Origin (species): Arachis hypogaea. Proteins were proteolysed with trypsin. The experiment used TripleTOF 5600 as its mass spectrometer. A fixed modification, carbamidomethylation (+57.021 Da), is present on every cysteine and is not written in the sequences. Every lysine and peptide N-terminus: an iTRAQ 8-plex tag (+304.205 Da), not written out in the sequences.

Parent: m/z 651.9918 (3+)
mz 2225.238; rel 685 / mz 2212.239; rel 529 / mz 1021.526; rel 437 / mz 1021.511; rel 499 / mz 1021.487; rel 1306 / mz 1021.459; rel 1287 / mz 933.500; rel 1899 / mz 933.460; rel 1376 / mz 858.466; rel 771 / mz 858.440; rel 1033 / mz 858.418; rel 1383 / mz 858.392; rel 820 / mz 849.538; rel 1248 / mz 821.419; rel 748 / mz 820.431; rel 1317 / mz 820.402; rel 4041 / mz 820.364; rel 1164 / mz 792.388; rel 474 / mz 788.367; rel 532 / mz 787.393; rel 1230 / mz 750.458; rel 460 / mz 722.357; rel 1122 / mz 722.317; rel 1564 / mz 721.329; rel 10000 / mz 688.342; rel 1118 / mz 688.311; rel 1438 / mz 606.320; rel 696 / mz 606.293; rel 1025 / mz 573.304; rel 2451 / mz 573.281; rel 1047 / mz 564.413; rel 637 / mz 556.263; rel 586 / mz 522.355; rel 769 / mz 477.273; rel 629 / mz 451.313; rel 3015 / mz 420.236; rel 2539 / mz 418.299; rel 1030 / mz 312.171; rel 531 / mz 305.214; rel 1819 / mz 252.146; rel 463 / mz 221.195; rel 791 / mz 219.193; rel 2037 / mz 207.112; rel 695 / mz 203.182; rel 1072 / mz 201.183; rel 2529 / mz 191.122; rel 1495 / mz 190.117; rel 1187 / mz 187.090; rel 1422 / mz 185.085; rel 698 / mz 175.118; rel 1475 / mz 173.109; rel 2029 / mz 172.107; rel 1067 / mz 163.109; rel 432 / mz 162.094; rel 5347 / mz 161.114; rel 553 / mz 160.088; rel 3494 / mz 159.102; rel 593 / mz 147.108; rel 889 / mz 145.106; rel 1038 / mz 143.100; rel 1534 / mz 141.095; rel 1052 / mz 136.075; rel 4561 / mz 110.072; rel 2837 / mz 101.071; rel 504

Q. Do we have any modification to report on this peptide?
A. None to report.

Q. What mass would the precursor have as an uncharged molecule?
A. Using (m/z − 1.00728) × 3, the mass is 1952.954 Da.

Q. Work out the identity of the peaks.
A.
175.12: y1 +R
573.28: y4 +FNH
688.31: y5 +D
787.39: y6 +V
858.42: y7 +A
1021.49: y8 +Y
420.24: b1 +D
606.29: b3 +GE
721.33: b4 +D
820.40: b5 +V
933.50: b6 +I
556.26: y4-NH3
110.07: immonium H
136.08: immonium Y
305.21: cleaved tag

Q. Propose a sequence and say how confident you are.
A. DGEDVIYAVDFNHR
Probability: 0.99
Runners-up: none